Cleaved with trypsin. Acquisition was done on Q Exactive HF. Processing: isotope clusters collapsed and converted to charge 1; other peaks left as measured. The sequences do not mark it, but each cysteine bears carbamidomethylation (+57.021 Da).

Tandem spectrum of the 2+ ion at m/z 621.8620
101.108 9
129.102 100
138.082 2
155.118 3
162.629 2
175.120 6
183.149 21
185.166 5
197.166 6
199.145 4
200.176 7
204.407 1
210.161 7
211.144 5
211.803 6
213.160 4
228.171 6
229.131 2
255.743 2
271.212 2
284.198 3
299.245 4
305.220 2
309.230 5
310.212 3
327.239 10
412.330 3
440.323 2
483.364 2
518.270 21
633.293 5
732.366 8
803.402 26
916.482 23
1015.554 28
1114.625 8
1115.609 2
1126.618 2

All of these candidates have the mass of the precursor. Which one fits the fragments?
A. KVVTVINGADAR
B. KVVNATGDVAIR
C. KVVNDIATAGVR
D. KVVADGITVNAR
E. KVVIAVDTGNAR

KVVIAVDTGNAR, labeled E. b and y ions matched to peaks: 6 for A, 6 for B, 6 for C, 6 for D and 11 for E.

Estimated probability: 99%
Ion assignments: a_1 at 101.11; y_1 at 175.12; VI-CO internal at 185.17; VV internal at 199.15; a_2 at 200.18; b_2-H2O at 210.16; b_2-NH3 at 211.14; VI internal at 213.16; b_2 at 228.17; y_2-NH3 at 229.13; VIA internal at 284.20; a_3 at 299.25; b_3-H2O at 309.23; b_3-NH3 at 310.21; b_3 at 327.24; a_4 at 412.33; b_4 at 440.32; y_5 at 518.27; y_6 at 633.29; y_7 at 732.37; y_8 at 803.40; y_9 at 916.48; y_10 at 1015.55; y_11 at 1114.63